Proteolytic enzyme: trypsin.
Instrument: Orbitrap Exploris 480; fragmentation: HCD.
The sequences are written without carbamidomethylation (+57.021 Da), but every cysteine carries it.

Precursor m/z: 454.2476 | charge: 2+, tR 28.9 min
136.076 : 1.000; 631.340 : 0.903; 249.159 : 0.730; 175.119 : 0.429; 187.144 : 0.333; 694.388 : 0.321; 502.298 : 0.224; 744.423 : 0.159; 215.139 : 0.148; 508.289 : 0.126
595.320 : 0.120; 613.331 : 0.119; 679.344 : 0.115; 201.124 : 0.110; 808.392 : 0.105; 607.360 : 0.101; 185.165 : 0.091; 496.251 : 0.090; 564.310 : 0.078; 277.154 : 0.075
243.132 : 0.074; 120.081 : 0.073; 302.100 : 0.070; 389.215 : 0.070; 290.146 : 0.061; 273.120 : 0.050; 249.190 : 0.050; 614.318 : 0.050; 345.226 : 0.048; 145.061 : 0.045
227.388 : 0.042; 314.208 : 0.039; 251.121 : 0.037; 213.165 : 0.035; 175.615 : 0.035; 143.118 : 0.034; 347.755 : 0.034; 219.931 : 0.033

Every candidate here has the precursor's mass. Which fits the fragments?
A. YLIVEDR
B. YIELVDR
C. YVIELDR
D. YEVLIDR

Option B: YIELVDR. Matched b and y ions by option: 5 for A, 7 for B, 3 for C and 3 for D.

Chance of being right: 99%
Marked peaks:
136.08 → Y immonium
631.34 → y5
249.16 → a2
175.12 → y1
502.30 → y4
744.42 → y6
215.14 → IE-28 internal
613.33 → y5-18
277.15 → b2
243.13 → IE internal
389.22 → y3
290.15 → y2
273.12 → y2-17
614.32 → y5-17